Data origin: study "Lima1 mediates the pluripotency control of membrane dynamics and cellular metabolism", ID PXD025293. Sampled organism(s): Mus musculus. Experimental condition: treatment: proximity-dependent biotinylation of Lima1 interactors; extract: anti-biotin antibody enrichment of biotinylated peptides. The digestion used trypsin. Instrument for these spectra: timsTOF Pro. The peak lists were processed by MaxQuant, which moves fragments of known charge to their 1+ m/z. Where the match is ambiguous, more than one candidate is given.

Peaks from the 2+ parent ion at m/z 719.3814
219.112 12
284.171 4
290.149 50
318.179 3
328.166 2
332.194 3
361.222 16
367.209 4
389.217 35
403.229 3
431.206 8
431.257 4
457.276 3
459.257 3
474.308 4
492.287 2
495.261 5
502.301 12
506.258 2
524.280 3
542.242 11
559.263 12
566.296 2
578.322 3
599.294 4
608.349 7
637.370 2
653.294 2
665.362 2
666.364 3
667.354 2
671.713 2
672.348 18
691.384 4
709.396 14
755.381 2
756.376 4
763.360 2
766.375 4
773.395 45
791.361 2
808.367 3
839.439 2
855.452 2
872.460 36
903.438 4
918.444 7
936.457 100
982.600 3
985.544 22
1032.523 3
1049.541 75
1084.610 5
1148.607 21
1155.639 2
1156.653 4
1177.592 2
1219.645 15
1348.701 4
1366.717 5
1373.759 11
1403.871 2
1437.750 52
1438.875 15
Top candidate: AFAVIYTLQM[Oxidation]HK (99%)
Modified residues: oxidation on M10; Elemental formula: C67H104N16O17S; Theoretical neutral mass: 1436.7486 Da; Precursor error: -0.3 ppm; Matched intensity: 85%; Cleavages seen: 10 of 11; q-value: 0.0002; Residues whose order the peaks leave open: H11-K12
Peaks accounted for:
ion	m/z
y7	936.46
y8	1049.54
p	1437.75
b3	290.15
y6	773.40
y7-CH4SO	872.46
b4	389.22
y8-CH4SO	985.54
y9	1148.61
y5	672.35
a4	361.22
y10	1219.65
y6-CH4SO	709.40
b5	502.30
y4	559.26
b2	219.11
y4-NH3	542.24
y3	431.21
y5-CH4SO	608.35
y7-H2O	918.44
y11	1366.72
y9-CH4SO	1084.61
y2	284.17
y3-CH4SO	367.21
y6-NH3	756.38
y11-H2O	1348.70
a5	474.31
internal FAV	318.18
y8-NH3	1032.52
y6-H2O	755.38
y9-NH3(2+)	566.30
internal YTLQ	506.26
a6	637.37
b6	665.36